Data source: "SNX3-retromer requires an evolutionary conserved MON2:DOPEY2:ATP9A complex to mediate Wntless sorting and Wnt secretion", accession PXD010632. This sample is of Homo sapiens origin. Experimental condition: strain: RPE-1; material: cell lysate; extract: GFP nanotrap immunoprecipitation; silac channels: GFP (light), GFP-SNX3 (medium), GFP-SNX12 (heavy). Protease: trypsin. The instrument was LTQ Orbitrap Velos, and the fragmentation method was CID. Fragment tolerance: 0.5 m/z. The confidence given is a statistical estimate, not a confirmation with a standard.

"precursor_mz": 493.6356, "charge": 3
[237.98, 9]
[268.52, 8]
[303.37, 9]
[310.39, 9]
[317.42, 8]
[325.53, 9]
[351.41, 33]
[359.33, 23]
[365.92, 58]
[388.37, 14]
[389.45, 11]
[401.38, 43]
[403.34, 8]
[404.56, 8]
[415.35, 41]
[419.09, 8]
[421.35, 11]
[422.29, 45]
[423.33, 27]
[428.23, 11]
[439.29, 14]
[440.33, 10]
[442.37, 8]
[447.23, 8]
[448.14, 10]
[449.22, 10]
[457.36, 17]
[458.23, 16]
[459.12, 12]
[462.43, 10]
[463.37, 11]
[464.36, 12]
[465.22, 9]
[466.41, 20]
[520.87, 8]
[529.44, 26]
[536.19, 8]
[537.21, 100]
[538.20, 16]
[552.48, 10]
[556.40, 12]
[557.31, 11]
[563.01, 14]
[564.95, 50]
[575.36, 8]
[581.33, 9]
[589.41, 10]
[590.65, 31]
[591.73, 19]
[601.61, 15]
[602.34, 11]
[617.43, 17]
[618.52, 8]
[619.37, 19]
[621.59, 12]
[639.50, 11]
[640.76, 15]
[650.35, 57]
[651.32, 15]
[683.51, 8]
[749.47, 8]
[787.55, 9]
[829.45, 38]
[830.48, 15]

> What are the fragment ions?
{"268.52": "b4^2+", "351.41": "y3", "365.92": "b6^2+", "415.35": "b7^2+", "422.29": "y4", "439.29": "b3", "529.44": "b9^2+", "536.19": "b4", "537.21": "y5", "538.20": "y5 iso1", "564.95": "b10^2+", "602.34": "y11^2+", "621.59": "b11^2+", "650.35": "y6", "651.32": "y6 iso1", "683.51": "y12^2+", "749.47": "y7", "829.45": "b7", "830.48": "b7 iso1"}

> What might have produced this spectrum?
LYR(+6)PPPVLDALGR(+6) - 99%

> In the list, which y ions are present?
y3, y4, y5, y6, y7, y11 and y12.

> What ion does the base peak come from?
m/z 537.21 represents y5, namely the last 5 residues (DALGR), charge 1+.

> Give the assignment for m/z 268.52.
The peak at m/z 268.52 comes from b4^2+, that is, the first 4 residues (LYRP), charge 2+.